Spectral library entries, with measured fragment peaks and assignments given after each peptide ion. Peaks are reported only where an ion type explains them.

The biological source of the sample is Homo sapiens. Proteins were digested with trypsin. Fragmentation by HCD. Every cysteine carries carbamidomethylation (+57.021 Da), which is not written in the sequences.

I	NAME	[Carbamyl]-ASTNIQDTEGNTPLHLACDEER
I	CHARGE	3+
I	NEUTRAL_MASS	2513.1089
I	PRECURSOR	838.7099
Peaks
184.071 → 6 "b2-H2O"
189.088 → 4 "internal-ST"
198.086 → 3 "internal-TN-H2O"
200.139 → 8 "internal-NI-CO"
202.082 → 15 "b2"
216.098 → 16 "internal-TN"
228.134 → 4 "internal-NI"
275.134 → 3 "a3"
285.119 → 51 "b3-H2O"
303.129 → 25 "b3"
304.161 → 13 "y2"
329.182 → 6 "internal-TNI"
381.149 → 7 "y6-H2O^2"
399.161 → 34 "b4-H2O"
416.214 → 9 "internal-STNI"
417.171 → 32 "b4"
433.202 → 15 "y3"
502.262 → 5 "a5"
512.249 → 3 "b5-H2O"
513.232 → 5 "b5-NH3"
515.222 → 8 "y8^2"
530.256 → 31 "b5"
548.232 → 4 "y4"
620.292 → 20 "y10^2"
670.816 → 10 "y11^2"
708.260 → 11 "y5"
727.833 → 5 "y12^2"
756.347 → 37 "y13^2"
779.297 → 24 "y6"
820.869 → 22 "y14^2"
833.034 → 5 "precursor-NH3^3"
862.387 → 5 "y15-H2O^2"
862.881 → 7 "y15-NH3^2"
871.392 → 47 "y15^2"
892.380 → 21 "y7"
919.900 → 16 "y16-H2O^2"
920.398 → 21 "y16-NH3^2"
928.905 → 88 "y16^2"
983.930 → 32 "y17-H2O^2"
984.423 → 100 "y17-NH3^2"
992.935 → 95 "y17^2"
1029.439 → 17 "y8"
1032.455 → 5 "b19-H2O^2"
1040.465 → 6 "y18-H2O^2"
1040.968 → 9 "y18-NH3^2"
1049.478 → 47 "y18^2"
1097.990 → 12 "y19-NH3^2"
1106.497 → 29 "y19^2"
1148.513 → 5 "y20-NH3^2"
1157.016 → 6 "y20^2"
1192.019 → 4 "y21-NH3^2"
1200.543 → 8 "y21^2"
1239.578 → 31 "y10"
1340.626 → 5 "y11"
1511.688 → 6 "y13"
$$$$
Reliability: 99%

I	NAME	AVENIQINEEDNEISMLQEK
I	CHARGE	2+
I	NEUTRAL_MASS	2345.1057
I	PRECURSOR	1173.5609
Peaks
143.118 → 19 "a2"
147.112 → 4 "y1"
171.112 → 23 "b2"
200.139 → 5 "internal-NI-CO"
216.097 → 3 "internal-EN-CO"
226.081 → 13 "internal-EN-H2O"
228.133 → 5 "internal-NI"
229.118 → 3 "internal-VE"
242.148 → 12 "internal-IQ"
244.092 → 26 "internal-EN"
258.106 → 3 "internal-QE"
258.144 → 16 "y2-H2O"
276.156 → 19 "y2"
282.147 → 3 "b3-H2O"
300.154 → 14 "b3"
339.166 → 17 "internal-ENI-H2O"
343.160 → 4 "internal-VEN"
356.190 → 15 "internal-NIQ"
357.175 → 16 "internal-ENI"
386.202 → 23 "y3-H2O"
387.187 → 19 "y3-NH3"
397.170 → 5 "b4-NH3"
404.214 → 31 "y3"
414.198 → 58 "b4"
456.242 → 4 "internal-VENI"
469.275 → 3 "internal-NIQI"
485.235 → 16 "internal-ENIQ"
499.289 → 32 "y4-H2O"
509.268 → 3 "b5-H2O"
510.255 → 34 "b5-NH3"
517.297 → 48 "y4"
527.281 → 67 "b5"
627.346 → 3 "a6"
637.333 → 3 "b6-H2O"
638.316 → 26 "b6-NH3"
648.337 → 29 "y5"
655.340 → 29 "b6"
735.368 → 100 "y6"
750.411 → 4 "b7-H2O"
751.397 → 31 "b7-NH3"
768.425 → 27 "b7"
848.454 → 27 "y7"
882.470 → 4 "b8"
901.913 → 4 "y15-NH3^2"
910.419 → 3 "y15^2"
977.491 → 13 "y8"
994.470 → 3 "b9-NH3"
1011.517 → 9 "b9"
1091.535 → 21 "y9"
1165.057 → 4 "precursor-NH3^2"
1206.564 → 19 "y10"
1318.567 → 3 "y11-NH3"
1335.602 → 34 "y11"
1446.635 → 10 "y12-H2O"
1464.637 → 22 "y12"
1498.655 → 5 "b13"
1561.656 → 13 "y13-NH3"
1578.696 → 84 "y13"
1674.757 → 5 "y14-NH3"
1691.777 → 37 "y14"
1802.799 → 17 "y15-NH3"
1819.828 → 22 "y15"
1820.841 → 29 "y15 isotope"
$$$$
Reliability: 99%

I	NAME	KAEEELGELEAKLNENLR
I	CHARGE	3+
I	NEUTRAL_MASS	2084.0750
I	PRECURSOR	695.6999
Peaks
101.108 → 8 "a1"
102.056 → 56 "imm E"
158.092 → 9 "y1-NH3"
175.119 → 53 "y1"
182.129 → 8 "b2-H2O"
183.113 → 18 "b2-NH3"
200.140 → 33 "b2"
266.150 → 10 "y4^2"
300.155 → 17 "internal-ELG"
311.172 → 15 "b3-H2O"
312.153 → 14 "b3-NH3"
314.172 → 10 "internal-LEA"
329.184 → 9 "b3"
330.130 → 11 "internal-AEE"
388.136 → 9 "internal-EEE"
402.247 → 20 "y3"
441.201 → 20 "b4-NH3"
443.761 → 10 "y7^2"
459.171 → 9 "internal-AEEE"
479.281 → 11 "y8^2"
531.292 → 16 "y4"
587.268 → 9 "b5"
600.345 → 8 "y10^2"
628.301 → 9 "y5-NH3"
645.333 → 68 "y5"
693.372 → 10 "y12^2"
700.349 → 13 "b6"
741.398 → 10 "y6-NH3"
749.910 → 9 "y13^2"
757.375 → 11 "b7"
758.417 → 100 "y6"
886.401 → 19 "b8"
886.519 → 26 "y7"
943.488 → 8 "y16^2"
957.550 → 44 "y8"
999.503 → 12 "b9"
1086.590 → 29 "y9"
1128.540 → 9 "b10"
1199.683 → 14 "y10"
1385.742 → 17 "y12"
$$$$
Reliability: 99%

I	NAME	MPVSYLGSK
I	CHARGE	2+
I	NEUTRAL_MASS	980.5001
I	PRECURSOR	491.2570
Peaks
104.053 → 73 "imm M"
129.102 → 23 "y1-H2O"
130.086 → 11 "y1-NH3"
136.075 → 26 "imm Y"
143.118 → 3 "internal-LG-CO"
147.112 → 15 "y1"
159.112 → 2 "internal-VS-CO"
169.133 → 54 "internal-PV-CO"
171.112 → 3 "internal-LG"
187.107 → 3 "internal-VS"
197.128 → 20 "internal-PV"
201.105 → 11 "a2"
216.134 → 5 "y2-H2O"
223.107 → 5 "internal-SY-CO"
229.100 → 7 "b2"
234.144 → 14 "y2"
251.102 → 8 "internal-SY"
258.144 → 3 "internal-LGS"
273.155 → 3 "y3-H2O"
284.159 → 9 "y5^2"
291.165 → 29 "y3"
328.168 → 12 "b3"
332.160 → 8 "internal-VSY-H2O"
350.169 → 2 "internal-VSY"
364.186 → 4 "internal-SYL"
404.249 → 26 "y4"
416.731 → 4 "y8-H2O^2"
421.205 → 3 "internal-SYLG"
425.736 → 35 "y8^2"
447.221 → 8 "internal-PVSY"
567.313 → 16 "y5"
636.333 → 5 "y6-H2O"
654.344 → 100 "y6"
735.401 → 5 "y7-H2O"
753.412 → 57 "y7"
832.452 → 6 "y8-H2O"
850.464 → 55 "y8"
$$$$
Reliability: 99%